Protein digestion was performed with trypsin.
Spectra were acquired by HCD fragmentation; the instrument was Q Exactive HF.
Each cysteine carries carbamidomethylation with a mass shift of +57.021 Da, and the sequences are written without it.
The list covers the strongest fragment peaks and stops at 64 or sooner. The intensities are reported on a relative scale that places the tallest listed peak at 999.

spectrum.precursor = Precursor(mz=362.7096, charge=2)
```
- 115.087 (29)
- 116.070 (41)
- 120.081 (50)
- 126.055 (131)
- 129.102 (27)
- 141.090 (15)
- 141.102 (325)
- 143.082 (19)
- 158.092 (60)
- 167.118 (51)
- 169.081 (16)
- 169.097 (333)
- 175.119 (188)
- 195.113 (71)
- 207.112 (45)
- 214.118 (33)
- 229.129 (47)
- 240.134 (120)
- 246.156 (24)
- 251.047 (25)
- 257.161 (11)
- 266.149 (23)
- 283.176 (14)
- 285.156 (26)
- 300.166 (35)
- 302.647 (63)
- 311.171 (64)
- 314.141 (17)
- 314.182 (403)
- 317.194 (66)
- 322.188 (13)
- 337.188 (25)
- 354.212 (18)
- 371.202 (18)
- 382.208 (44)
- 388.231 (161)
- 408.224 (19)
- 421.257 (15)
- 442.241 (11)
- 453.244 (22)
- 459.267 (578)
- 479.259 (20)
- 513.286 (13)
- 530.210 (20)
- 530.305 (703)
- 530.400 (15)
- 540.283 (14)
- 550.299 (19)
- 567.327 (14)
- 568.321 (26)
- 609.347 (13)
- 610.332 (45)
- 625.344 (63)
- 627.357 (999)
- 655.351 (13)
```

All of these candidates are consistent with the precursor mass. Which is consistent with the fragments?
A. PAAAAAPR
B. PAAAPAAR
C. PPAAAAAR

Answer: C

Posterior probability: 0.99
Fragment matches: 627.357 y7, 530.305 y6, 459.267 y5, 314.182 y7++, 169.097 int PA, 141.102 int PA-CO, 175.119 y1, 388.231 y4, 240.134 int PAA, 195.113 b2, 317.194 y3, 311.171 int PAAA, 158.092 y1-NH3, 167.118 a2, 229.129 y2-NH3, 610.332 y7-NH3, 382.208 int PAAAA, 300.166 y3-NH3, 214.118 int AAA, 115.087 int AA-CO, 285.156 int AAAA, 337.188 b4, 246.156 y2, 266.149 b3, 453.244 int PAAAAA, 479.259 b6, 408.224 b5, 143.082 int AA, 550.299 b7, 371.202 y4-NH3, 442.241 y5-NH3